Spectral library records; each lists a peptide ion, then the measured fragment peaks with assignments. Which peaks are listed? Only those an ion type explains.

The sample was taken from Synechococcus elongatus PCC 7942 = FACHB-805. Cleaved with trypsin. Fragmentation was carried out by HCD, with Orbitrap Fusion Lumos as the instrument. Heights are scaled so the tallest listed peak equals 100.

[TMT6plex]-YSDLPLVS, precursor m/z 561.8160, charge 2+
136.076 = 5% immonium Y
183.149 = 13% internal LP-CO
185.165 = 1% internal LV-CO
187.108 = 5% y2-H2O
203.066 = 1% internal SD
205.118 = 12% y2
211.144 = 10% internal LP
213.159 = 1% internal LV
230.170 = 13% whole tag
310.212 = 1% internal PLV
365.239 = 2% a1
393.234 = 4% b1
415.253 = 2% y4
480.266 = 3% b2
528.334 = 2% y5
595.292 = 84% b3
680.382 = 6% a4
708.377 = 100% b4
805.429 = 16% b5
890.518 = 9% a6
891.521 = 10% a6 isotope
918.513 = 17% b6
919.516 = 19% b6 isotope
Estimated confidence: 99%

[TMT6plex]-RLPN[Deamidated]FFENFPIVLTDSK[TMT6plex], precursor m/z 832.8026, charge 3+
120.081 = 81% immonium F
183.149 = 42% internal LP-CO
185.165 = 9% internal IV-CO
211.144 = 47% internal LP
213.160 = 7% internal IV
230.170 = 41% whole tag
245.129 = 5% internal FP
310.213 = 24% internal PIV
356.221 = 100% b4++
376.276 = 19% y1
386.271 = 15% b1
429.756 = 9% b5++
463.308 = 74% y2
482.329 = 6% b2-NH3
499.356 = 7% b2
503.291 = 11% b6++
567.812 = 33% b7++
578.335 = 44% y3
624.833 = 98% b8++
679.383 = 97% y4
689.860 = 6% b9-NH3++
690.365 = 7% b9-NH3++ isotope
694.409 = 7% b4-NH3
698.367 = 63% b9++
711.436 = 52% b4
746.893 = 37% b10++
792.467 = 86% y5
794.926 = 6% b11-NH3++
803.435 = 32% b11++
841.479 = 7% b5-NH3
852.969 = 9% b12++
853.473 = 11% b12++ isotope
891.535 = 67% y6
1004.620 = 20% y7
1101.673 = 49% y8
1134.618 = 12% b7
1248.656 = 34% b8
1367.732 = 32% a9
1395.724 = 21% b9
Estimated confidence: 98%

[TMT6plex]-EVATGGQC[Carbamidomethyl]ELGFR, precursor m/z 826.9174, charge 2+
120.081 = 10% immonium F
133.043 = 4% immonium C(cam)
158.092 = 6% y1-NH3
175.119 = 20% y1
230.171 = 55% whole tag
305.161 = 4% y2-NH3
331.218 = 12% a1
359.213 = 33% b1
362.183 = 4% y3-NH3
379.209 = 4% y3
430.287 = 6% a2
458.282 = 15% b2
492.294 = 9% y4
529.319 = 13% b3
602.371 = 13% a4
612.356 = 25% b4-H2O
630.367 = 100% b4
744.409 = 6% b6
817.915 = 4% precursor-H2O++
818.409 = 5% precursor-NH3++
872.467 = 6% b7
1023.466 = 6% y9
1124.515 = 8% y10
1161.541 = 8% b9
1195.553 = 12% y11
1294.622 = 10% y12
Estimated confidence: 99%